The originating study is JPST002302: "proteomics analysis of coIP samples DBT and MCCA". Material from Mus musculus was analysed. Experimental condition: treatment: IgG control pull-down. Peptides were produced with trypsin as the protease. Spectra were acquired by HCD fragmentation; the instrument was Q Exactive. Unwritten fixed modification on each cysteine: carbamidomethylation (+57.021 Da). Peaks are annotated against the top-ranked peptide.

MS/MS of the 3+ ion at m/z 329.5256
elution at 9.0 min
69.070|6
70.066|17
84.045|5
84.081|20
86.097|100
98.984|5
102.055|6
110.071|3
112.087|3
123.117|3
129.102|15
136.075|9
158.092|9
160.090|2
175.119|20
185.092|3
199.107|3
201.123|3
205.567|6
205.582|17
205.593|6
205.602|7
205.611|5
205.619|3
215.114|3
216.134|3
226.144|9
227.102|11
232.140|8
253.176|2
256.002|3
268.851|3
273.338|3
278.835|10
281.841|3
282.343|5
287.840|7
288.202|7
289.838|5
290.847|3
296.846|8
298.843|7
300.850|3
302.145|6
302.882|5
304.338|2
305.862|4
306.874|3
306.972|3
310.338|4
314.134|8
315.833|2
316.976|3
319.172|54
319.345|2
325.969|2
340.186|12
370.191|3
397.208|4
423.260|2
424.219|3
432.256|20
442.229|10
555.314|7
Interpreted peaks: 175.119 [y1 +R], 232.140 [y2 +G], 319.172 [y3 +S], 160.090 [y3^2], 432.256 [y4 +I], 216.134 [b2 +KS], 442.229 [b4 +PE], 555.314 [b5 +I], 158.092 [y1-NH3], 215.114 [y2-NH3], 302.145 [y3-NH3], 199.107 [b2-NH3], 424.219 [b4-H2O], 185.092 [internal SP], 201.123 [internal IS], 227.102 [internal PE], 314.134 [internal SPE], 340.186 [internal PEI], 70.066 [Imm-P], 84.045 [Imm-E-H2O], 84.081 [Imm-K-NH3], 86.097 [Imm-L/I], 102.055 [Imm-E], 112.087 [Imm-R-NH3]
Leading candidate: KSPEIISGR 99%
Modified residues: none | Formula: C42H75N13O14 | Error: -0.7 ppm | Explained intensity: 62% | Bond coverage: 6 of 8 | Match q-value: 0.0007